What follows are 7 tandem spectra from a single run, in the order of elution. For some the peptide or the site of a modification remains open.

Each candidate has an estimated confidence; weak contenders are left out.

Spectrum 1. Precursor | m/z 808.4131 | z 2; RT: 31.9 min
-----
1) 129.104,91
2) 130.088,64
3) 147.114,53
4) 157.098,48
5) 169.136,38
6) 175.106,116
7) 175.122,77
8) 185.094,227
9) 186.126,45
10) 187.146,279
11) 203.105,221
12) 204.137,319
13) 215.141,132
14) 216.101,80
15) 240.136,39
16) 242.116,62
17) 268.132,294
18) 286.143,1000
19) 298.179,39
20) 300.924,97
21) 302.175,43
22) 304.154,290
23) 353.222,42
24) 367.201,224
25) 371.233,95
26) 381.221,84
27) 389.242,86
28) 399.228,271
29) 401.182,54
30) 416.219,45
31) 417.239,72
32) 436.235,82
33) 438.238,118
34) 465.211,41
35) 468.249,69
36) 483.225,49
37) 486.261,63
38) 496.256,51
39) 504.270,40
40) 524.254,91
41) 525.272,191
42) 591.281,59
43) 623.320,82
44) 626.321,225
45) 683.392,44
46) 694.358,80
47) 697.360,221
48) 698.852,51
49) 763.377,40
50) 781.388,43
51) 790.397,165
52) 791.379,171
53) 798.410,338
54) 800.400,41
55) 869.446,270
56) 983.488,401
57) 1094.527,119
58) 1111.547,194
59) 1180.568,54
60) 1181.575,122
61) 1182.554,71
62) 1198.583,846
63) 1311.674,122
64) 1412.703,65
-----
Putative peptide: TTTISQNATATSAYGK isolated at M+1 [0.99]
PTMs: none
Intensity explained: 75%
Bond coverage: 14 of 15
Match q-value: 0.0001
Measured neutral mass: 1614.812 Da (M+1 peak)
Residues whose order the peaks leave open: none
Interpreted peaks:
-----
1) 129.104,91 y1-H2O
2) 130.088,64 y1-NH3
3) 147.114,53 y1
4) 157.098,48 n/a
5) 169.136,38 n/a
6) 175.106,116 n/a
7) 175.122,77 n/a
8) 185.094,227 b2-H2O
9) 186.126,45 y2-H2O
10) 187.146,279 int(TI-CO)
11) 203.105,221 b2
12) 204.137,319 y2
13) 215.141,132 int(TI)
14) 216.101,80 int(SQ)
15) 240.136,39 n/a
16) 242.116,62 n/a
17) 268.132,294 n/a
18) 286.143,1000 b3-H2O
19) 298.179,39 n/a
20) 300.924,97 n/a
21) 302.175,43 int(TIS)
22) 304.154,290 b3
23) 353.222,42 n/a
24) 367.201,224 y3
25) 371.233,95 n/a
26) 381.221,84 n/a
27) 389.242,86 a4
28) 399.228,271 b4-H2O
29) 401.182,54 int(SQNA)
30) 416.219,45 n/a
31) 417.239,72 b4
32) 436.235,82 n/a
33) 438.238,118 y4
34) 465.211,41 n/a
35) 468.249,69 n/a
36) 483.225,49 n/a
37) 486.261,63 b5-H2O
38) 496.256,51 n/a
39) 504.270,40 b5
40) 524.254,91 n/a
41) 525.272,191 y5
42) 591.281,59 y12-NH3++
43) 623.320,82 n/a
44) 626.321,225 y6
45) 683.392,44 n/a
46) 694.358,80 n/a
47) 697.360,221 y7
48) 698.852,51 n/a
49) 763.377,40 n/a
50) 781.388,43 y8-NH3
51) 790.397,165 n/a
52) 791.379,171 n/a
53) 798.410,338 y8
54) 800.400,41 n/a
55) 869.446,270 y9
56) 983.488,401 y10
57) 1094.527,119 y11-NH3
58) 1111.547,194 y11
59) 1180.568,54 y12-H2O
60) 1181.575,122 y12-H2O M+1
61) 1182.554,71 n/a
62) 1198.583,846 y12
63) 1311.674,122 y13
64) 1412.703,65 n/a
-----

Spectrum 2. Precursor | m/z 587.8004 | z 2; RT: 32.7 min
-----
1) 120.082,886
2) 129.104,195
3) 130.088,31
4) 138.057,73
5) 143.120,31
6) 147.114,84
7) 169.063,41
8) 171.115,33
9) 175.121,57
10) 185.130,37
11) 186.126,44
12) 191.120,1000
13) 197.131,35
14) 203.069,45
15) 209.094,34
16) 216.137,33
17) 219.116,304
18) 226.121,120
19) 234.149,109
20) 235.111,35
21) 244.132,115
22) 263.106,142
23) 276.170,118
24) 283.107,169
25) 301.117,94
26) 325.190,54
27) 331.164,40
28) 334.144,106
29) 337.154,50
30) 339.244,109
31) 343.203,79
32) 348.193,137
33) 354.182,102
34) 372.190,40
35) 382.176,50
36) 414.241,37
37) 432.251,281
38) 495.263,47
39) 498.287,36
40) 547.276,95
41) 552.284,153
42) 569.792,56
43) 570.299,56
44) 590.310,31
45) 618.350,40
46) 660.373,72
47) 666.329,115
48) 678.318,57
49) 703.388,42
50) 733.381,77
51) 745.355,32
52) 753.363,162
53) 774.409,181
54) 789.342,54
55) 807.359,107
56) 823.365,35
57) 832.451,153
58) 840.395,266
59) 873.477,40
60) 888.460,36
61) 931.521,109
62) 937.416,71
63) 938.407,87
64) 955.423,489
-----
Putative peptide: EGNVNLDPTSK isolated at M+1 [0.99]
PTMs: none
Intensity explained: 19%
Bond coverage: 6 of 10
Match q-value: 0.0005
Measured neutral mass: 1173.586 Da (M+1 peak)
Residues whose order the peaks leave open: E1-N3, N5-L6, P8-T9
Interpreted peaks:
-----
1) 120.082,886 n/a
2) 129.104,195 y1-H2O
3) 130.088,31 y1-NH3
4) 138.057,73 n/a
5) 143.120,31 n/a
6) 147.114,84 y1
7) 169.063,41 b2-H2O
8) 171.115,33 n/a
9) 175.121,57 n/a
10) 185.130,37 n/a
11) 186.126,44 n/a
12) 191.120,1000 n/a
13) 197.131,35 n/a
14) 203.069,45 n/a
15) 209.094,34 n/a
16) 216.137,33 y2-H2O
17) 219.116,304 n/a
18) 226.121,120 n/a
19) 234.149,109 y2
20) 235.111,35 n/a
21) 244.132,115 n/a
22) 263.106,142 n/a
23) 276.170,118 n/a
24) 283.107,169 b3-H2O
25) 301.117,94 b3
26) 325.190,54 n/a
27) 331.164,40 n/a
28) 334.144,106 n/a
29) 337.154,50 n/a
30) 339.244,109 n/a
31) 343.203,79 n/a
32) 348.193,137 n/a
33) 354.182,102 n/a
34) 372.190,40 n/a
35) 382.176,50 b4-H2O
36) 414.241,37 y4-H2O
37) 432.251,281 y4
38) 495.263,47 n/a
39) 498.287,36 n/a
40) 547.276,95 y5
41) 552.284,153 n/a
42) 569.792,56 n/a
43) 570.299,56 n/a
44) 590.310,31 n/a
45) 618.350,40 n/a
46) 660.373,72 n/a
47) 666.329,115 n/a
48) 678.318,57 n/a
49) 703.388,42 n/a
50) 733.381,77 n/a
51) 745.355,32 n/a
52) 753.363,162 n/a
53) 774.409,181 y7
54) 789.342,54 n/a
55) 807.359,107 n/a
56) 823.365,35 n/a
57) 832.451,153 n/a
58) 840.395,266 n/a
59) 873.477,40 y8
60) 888.460,36 n/a
61) 931.521,109 n/a
62) 937.416,71 n/a
63) 938.407,87 n/a
64) 955.423,489 n/a
-----

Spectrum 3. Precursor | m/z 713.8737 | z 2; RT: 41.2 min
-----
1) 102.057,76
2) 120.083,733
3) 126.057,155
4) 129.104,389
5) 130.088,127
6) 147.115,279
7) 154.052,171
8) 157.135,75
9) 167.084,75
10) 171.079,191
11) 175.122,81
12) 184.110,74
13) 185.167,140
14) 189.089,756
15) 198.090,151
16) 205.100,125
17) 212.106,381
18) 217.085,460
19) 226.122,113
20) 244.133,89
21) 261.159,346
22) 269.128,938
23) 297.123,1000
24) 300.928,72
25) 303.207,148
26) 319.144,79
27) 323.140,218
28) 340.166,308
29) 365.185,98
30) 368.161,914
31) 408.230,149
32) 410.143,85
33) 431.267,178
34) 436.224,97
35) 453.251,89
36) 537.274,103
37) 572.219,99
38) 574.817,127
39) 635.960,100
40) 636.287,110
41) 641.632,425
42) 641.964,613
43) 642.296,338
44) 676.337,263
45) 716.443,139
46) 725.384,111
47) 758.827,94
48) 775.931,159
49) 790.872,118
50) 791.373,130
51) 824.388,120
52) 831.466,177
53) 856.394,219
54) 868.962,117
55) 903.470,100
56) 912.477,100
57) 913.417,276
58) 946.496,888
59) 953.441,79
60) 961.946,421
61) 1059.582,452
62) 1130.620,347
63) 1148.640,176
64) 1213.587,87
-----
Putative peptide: AN[-17.0265]GAAIDDTAIQGVK [0.70]
Measured neutral mass: 1425.733 Da
Interpreted peaks:
-----
1) 102.057,76 n/a
2) 120.083,733 n/a
3) 126.057,155 n/a
4) 129.104,389 y1-H2O
5) 130.088,127 y1-NH3
6) 147.115,279 y1
7) 154.052,171 n/a
8) 157.135,75 n/a
9) 167.084,75 n/a
10) 171.079,191 n/a
11) 175.122,81 n/a
12) 184.110,74 n/a
13) 185.167,140 n/a
14) 189.089,756 n/a
15) 198.090,151 a3
16) 205.100,125 n/a
17) 212.106,381 n/a
18) 217.085,460 n/a
19) 226.122,113 n/a
20) 244.133,89 n/a
21) 261.159,346 n/a
22) 269.128,938 a4
23) 297.123,1000 b4
24) 300.928,72 n/a
25) 303.207,148 y3
26) 319.144,79 n/a
27) 323.140,218 n/a
28) 340.166,308 a5
29) 365.185,98 n/a
30) 368.161,914 b5
31) 408.230,149 n/a
32) 410.143,85 n/a
33) 431.267,178 y4
34) 436.224,97 n/a
35) 453.251,89 n/a
36) 537.274,103 n/a
37) 572.219,99 n/a
38) 574.817,127 n/a
39) 635.960,100 n/a
40) 636.287,110 n/a
41) 641.632,425 n/a
42) 641.964,613 n/a
43) 642.296,338 n/a
44) 676.337,263 n/a
45) 716.443,139 y7
46) 725.384,111 n/a
47) 758.827,94 n/a
48) 775.931,159 n/a
49) 790.872,118 n/a
50) 791.373,130 n/a
51) 824.388,120 n/a
52) 831.466,177 y8
53) 856.394,219 n/a
54) 868.962,117 n/a
55) 903.470,100 n/a
56) 912.477,100 n/a
57) 913.417,276 n/a
58) 946.496,888 y9
59) 953.441,79 n/a
60) 961.946,421 n/a
61) 1059.582,452 y10
62) 1130.620,347 y11
63) 1148.640,176 n/a
64) 1213.587,87 n/a
-----

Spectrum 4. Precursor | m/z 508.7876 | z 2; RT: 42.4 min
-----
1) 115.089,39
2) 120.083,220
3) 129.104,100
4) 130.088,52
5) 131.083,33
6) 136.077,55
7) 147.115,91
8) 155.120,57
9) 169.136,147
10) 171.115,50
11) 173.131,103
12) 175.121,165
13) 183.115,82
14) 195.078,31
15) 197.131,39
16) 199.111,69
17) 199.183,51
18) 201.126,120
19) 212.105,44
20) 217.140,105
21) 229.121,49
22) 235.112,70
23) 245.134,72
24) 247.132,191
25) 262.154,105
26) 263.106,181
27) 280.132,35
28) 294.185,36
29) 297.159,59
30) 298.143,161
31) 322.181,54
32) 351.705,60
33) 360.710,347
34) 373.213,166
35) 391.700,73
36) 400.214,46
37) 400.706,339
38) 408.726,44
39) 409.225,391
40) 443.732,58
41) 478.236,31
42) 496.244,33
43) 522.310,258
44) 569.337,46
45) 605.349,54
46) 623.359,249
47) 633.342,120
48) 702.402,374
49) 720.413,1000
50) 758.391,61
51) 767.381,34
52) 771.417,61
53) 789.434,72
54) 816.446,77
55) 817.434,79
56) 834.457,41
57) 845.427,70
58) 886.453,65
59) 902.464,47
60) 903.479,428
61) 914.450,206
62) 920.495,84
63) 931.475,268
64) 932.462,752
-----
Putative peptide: IS[-18.0106]NPTIFSR [0.75]; else ISNPT[-18.0106]IFSR [0.10]
The doubt is over which residue is modified.
Measured neutral mass: 1015.561 Da
Interpreted peaks (best match):
-----
1) 115.089,39 n/a
2) 120.083,220 F immonium
3) 129.104,100 n/a
4) 130.088,52 n/a
5) 131.083,33 n/a
6) 136.077,55 n/a
7) 147.115,91 n/a
8) 155.120,57 a2
9) 169.136,147 n/a
10) 171.115,50 int(PT-CO)
11) 173.131,103 n/a
12) 175.121,165 y1
13) 183.115,82 b2
14) 195.078,31 n/a
15) 197.131,39 n/a
16) 199.111,69 int(PT)
17) 199.183,51 n/a
18) 201.126,120 n/a
19) 212.105,44 int(NP)
20) 217.140,105 n/a
21) 229.121,49 n/a
22) 235.112,70 int(FS)
23) 245.134,72 n/a
24) 247.132,191 n/a
25) 262.154,105 y2
26) 263.106,181 n/a
27) 280.132,35 b3-NH3
28) 294.185,36 n/a
29) 297.159,59 b3
30) 298.143,161 n/a
31) 322.181,54 n/a
32) 351.705,60 y6-H2O++
33) 360.710,347 y6++
34) 373.213,166 n/a
35) 391.700,73 n/a
36) 400.214,46 n/a
37) 400.706,339 n/a
38) 408.726,44 y7-H2O++
39) 409.225,391 y3
40) 443.732,58 y8-NH3++
41) 478.236,31 b5-NH3
42) 496.244,33 n/a
43) 522.310,258 y4
44) 569.337,46 n/a
45) 605.349,54 y5-H2O
46) 623.359,249 y5
47) 633.342,120 n/a
48) 702.402,374 y6-H2O
49) 720.413,1000 y6
50) 758.391,61 n/a
51) 767.381,34 n/a
52) 771.417,61 n/a
53) 789.434,72 n/a
54) 816.446,77 y7-H2O
55) 817.434,79 y7-NH3
56) 834.457,41 y7
57) 845.427,70 n/a
58) 886.453,65 y8-NH3
59) 902.464,47 n/a
60) 903.479,428 y8
61) 914.450,206 n/a
62) 920.495,84 n/a
63) 931.475,268 n/a
64) 932.462,752 n/a
-----

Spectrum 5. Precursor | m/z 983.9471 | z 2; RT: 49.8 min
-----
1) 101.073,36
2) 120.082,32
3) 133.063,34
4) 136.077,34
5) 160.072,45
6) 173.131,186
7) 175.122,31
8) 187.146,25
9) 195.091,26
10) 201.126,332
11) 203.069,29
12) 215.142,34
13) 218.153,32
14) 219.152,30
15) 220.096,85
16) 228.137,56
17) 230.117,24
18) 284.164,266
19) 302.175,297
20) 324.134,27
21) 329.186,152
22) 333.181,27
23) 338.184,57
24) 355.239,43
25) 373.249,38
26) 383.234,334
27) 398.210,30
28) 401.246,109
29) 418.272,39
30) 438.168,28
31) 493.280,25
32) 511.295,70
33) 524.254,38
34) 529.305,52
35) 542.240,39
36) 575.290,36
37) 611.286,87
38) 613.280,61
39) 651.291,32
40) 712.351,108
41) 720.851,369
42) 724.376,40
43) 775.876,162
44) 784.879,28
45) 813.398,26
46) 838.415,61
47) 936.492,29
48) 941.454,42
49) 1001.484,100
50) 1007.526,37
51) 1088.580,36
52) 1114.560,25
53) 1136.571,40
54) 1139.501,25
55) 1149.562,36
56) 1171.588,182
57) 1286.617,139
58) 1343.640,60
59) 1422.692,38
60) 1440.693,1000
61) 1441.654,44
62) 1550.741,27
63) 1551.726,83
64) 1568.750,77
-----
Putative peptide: GHEFAAVTQNMDMTTLSN [0.90]
PTMs: none
Intensity explained: 10%
Bond coverage: 11 of 17
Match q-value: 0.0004
Measured neutral mass: 1965.880 Da
Residues whose order the peaks leave open: G1-H2, F4-A5, N10-D12, M13-T15
Interpreted peaks:
-----
1) 101.073,36 Q immonium
2) 120.082,32 F immonium
3) 133.063,34 y1
4) 136.077,34 n/a
5) 160.072,45 n/a
6) 173.131,186 n/a
7) 175.122,31 n/a
8) 187.146,25 n/a
9) 195.091,26 b2
10) 201.126,332 n/a
11) 203.069,29 y2-NH3
12) 215.142,34 n/a
13) 218.153,32 n/a
14) 219.152,30 n/a
15) 220.096,85 y2
16) 228.137,56 n/a
17) 230.117,24 n/a
18) 284.164,266 n/a
19) 302.175,297 n/a
20) 324.134,27 b3
21) 329.186,152 n/a
22) 333.181,27 y3
23) 338.184,57 n/a
24) 355.239,43 n/a
25) 373.249,38 n/a
26) 383.234,334 n/a
27) 398.210,30 n/a
28) 401.246,109 n/a
29) 418.272,39 n/a
30) 438.168,28 n/a
31) 493.280,25 n/a
32) 511.295,70 n/a
33) 524.254,38 n/a
34) 529.305,52 n/a
35) 542.240,39 b5
36) 575.290,36 n/a
37) 611.286,87 n/a
38) 613.280,61 b6
39) 651.291,32 b12++
40) 712.351,108 b7
41) 720.851,369 n/a
42) 724.376,40 n/a
43) 775.876,162 n/a
44) 784.879,28 n/a
45) 813.398,26 b8
46) 838.415,61 n/a
47) 936.492,29 n/a
48) 941.454,42 b9
49) 1001.484,100 n/a
50) 1007.526,37 n/a
51) 1088.580,36 n/a
52) 1114.560,25 n/a
53) 1136.571,40 n/a
54) 1139.501,25 n/a
55) 1149.562,36 n/a
56) 1171.588,182 n/a
57) 1286.617,139 n/a
58) 1343.640,60 n/a
59) 1422.692,38 n/a
60) 1440.693,1000 n/a
61) 1441.654,44 n/a
62) 1550.741,27 n/a
63) 1551.726,83 n/a
64) 1568.750,77 n/a
-----

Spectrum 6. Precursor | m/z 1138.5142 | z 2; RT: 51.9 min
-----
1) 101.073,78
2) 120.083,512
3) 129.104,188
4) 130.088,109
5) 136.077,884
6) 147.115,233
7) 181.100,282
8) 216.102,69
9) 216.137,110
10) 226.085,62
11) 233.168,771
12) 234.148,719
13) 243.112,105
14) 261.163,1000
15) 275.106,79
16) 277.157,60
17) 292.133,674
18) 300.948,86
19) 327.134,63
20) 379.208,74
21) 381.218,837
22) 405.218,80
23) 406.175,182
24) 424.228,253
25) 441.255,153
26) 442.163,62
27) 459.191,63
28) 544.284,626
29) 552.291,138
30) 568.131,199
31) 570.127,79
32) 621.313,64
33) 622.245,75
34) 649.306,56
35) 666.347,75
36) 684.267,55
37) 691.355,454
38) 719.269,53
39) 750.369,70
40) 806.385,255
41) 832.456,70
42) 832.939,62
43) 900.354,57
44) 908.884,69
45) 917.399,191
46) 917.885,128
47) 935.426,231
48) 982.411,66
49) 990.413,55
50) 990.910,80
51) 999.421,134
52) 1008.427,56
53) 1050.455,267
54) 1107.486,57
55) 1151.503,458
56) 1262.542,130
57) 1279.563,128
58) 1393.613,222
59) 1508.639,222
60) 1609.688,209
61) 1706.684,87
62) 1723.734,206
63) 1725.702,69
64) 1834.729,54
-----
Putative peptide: FLYQNTDNQTDEDFYFSK isolated at M+1 [0.99]
PTMs: none
Intensity explained: 82%
Bond coverage: 16 of 17
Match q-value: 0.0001
Measured neutral mass: 2275.014 Da (M+1 peak)
Residues whose order the peaks leave open: F1-L2
Interpreted peaks:
-----
1) 101.073,78 Q immonium
2) 120.083,512 F immonium
3) 129.104,188 y1-H2O
4) 130.088,109 y1-NH3
5) 136.077,884 Y immonium
6) 147.115,233 y1
7) 181.100,282 n/a
8) 216.102,69 int(NT)
9) 216.137,110 y2-H2O
10) 226.085,62 n/a
11) 233.168,771 a2
12) 234.148,719 y2
13) 243.112,105 int(QN)
14) 261.163,1000 b2
15) 275.106,79 n/a
16) 277.157,60 int(LY)
17) 292.133,674 int(YQ)
18) 300.948,86 n/a
19) 327.134,63 n/a
20) 379.208,74 n/a
21) 381.218,837 y3
22) 405.218,80 int(LYQ)
23) 406.175,182 int(YQN)
24) 424.228,253 b3
25) 441.255,153 n/a
26) 442.163,62 n/a
27) 459.191,63 int(QNTD)
28) 544.284,626 y4
29) 552.291,138 b4
30) 568.131,199 n/a
31) 570.127,79 n/a
32) 621.313,64 n/a
33) 622.245,75 n/a
34) 649.306,56 b5-NH3
35) 666.347,75 n/a
36) 684.267,55 n/a
37) 691.355,454 y5
38) 719.269,53 n/a
39) 750.369,70 n/a
40) 806.385,255 y6
41) 832.456,70 n/a
42) 832.939,62 n/a
43) 900.354,57 n/a
44) 908.884,69 n/a
45) 917.399,191 n/a
46) 917.885,128 y15-NH3++
47) 935.426,231 y7
48) 982.411,66 n/a
49) 990.413,55 n/a
50) 990.910,80 n/a
51) 999.421,134 y16-NH3++
52) 1008.427,56 n/a
53) 1050.455,267 y8
54) 1107.486,57 b9-NH3
55) 1151.503,458 y9
56) 1262.542,130 y10-NH3
57) 1279.563,128 y10
58) 1393.613,222 y11
59) 1508.639,222 y12
60) 1609.688,209 y13
61) 1706.684,87 n/a
62) 1723.734,206 y14
63) 1725.702,69 n/a
64) 1834.729,54 n/a
-----

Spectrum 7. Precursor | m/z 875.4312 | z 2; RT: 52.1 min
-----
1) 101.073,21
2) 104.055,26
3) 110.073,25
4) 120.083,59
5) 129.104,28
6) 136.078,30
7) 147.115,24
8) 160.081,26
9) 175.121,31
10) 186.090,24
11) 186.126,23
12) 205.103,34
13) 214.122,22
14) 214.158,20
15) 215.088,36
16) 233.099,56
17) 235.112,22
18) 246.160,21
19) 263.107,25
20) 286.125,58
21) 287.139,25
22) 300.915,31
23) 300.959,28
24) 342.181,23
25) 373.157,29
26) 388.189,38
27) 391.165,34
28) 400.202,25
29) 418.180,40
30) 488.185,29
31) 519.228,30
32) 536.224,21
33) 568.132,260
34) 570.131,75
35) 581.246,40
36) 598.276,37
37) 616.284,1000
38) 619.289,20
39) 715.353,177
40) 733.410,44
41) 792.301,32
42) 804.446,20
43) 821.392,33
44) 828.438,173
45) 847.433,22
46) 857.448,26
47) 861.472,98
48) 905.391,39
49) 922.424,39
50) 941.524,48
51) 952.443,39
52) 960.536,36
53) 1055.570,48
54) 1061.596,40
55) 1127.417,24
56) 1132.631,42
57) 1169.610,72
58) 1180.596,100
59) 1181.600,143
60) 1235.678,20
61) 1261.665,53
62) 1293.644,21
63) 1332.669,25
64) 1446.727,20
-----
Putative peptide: MTANYNNILVPMD[-18.0106]GSK [0.55]; else MTANYNNILVPMDGS[-18.0106]K [0.30]
The doubt is over which residue is modified.
Measured neutral mass: 1748.848 Da
Interpreted peaks (best match):
-----
1) 101.073,21 n/a
2) 104.055,26 M immonium
3) 110.073,25 n/a
4) 120.083,59 n/a
5) 129.104,28 y1-H2O
6) 136.078,30 Y immonium
7) 147.115,24 y1
8) 160.081,26 n/a
9) 175.121,31 n/a
10) 186.090,24 int(AN)
11) 186.126,23 n/a
12) 205.103,34 a2
13) 214.122,22 n/a
14) 214.158,20 n/a
15) 215.088,36 b2-H2O
16) 233.099,56 b2
17) 235.112,22 n/a
18) 246.160,21 n/a
19) 263.107,25 n/a
20) 286.125,58 b3-H2O
21) 287.139,25 int(TAN)
22) 300.915,31 n/a
23) 300.959,28 n/a
24) 342.181,23 int(NNI)
25) 373.157,29 n/a
26) 388.189,38 y4
27) 391.165,34 n/a
28) 400.202,25 n/a
29) 418.180,40 b4
30) 488.185,29 n/a
31) 519.228,30 y5
32) 536.224,21 n/a
33) 568.132,260 n/a
34) 570.131,75 n/a
35) 581.246,40 b5
36) 598.276,37 y6-H2O
37) 616.284,1000 y6
38) 619.289,20 n/a
39) 715.353,177 y7
40) 733.410,44 n/a
41) 792.301,32 b7-NH3
42) 804.446,20 n/a
43) 821.392,33 n/a
44) 828.438,173 y8
45) 847.433,22 n/a
46) 857.448,26 n/a
47) 861.472,98 n/a
48) 905.391,39 b8-NH3
49) 922.424,39 b8
50) 941.524,48 y9
51) 952.443,39 n/a
52) 960.536,36 n/a
53) 1055.570,48 y10
54) 1061.596,40 n/a
55) 1127.417,24 n/a
56) 1132.631,42 n/a
57) 1169.610,72 y11
58) 1180.596,100 n/a
59) 1181.600,143 n/a
60) 1235.678,20 n/a
61) 1261.665,53 n/a
62) 1293.644,21 n/a
63) 1332.669,25 y12
64) 1446.727,20 y13
-----

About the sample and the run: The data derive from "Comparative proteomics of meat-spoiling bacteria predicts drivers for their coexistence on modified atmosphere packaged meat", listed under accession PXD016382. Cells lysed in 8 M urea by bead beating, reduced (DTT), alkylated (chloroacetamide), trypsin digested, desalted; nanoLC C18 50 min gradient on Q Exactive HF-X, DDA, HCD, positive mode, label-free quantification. The sample: material: bacterial cells; medium: meat simulation medium; time: exponential growth phase. Proteins were cut into peptides with trypsin. The instrument in this experiment was Q Exactive HF-X; ions were fragmented by HCD.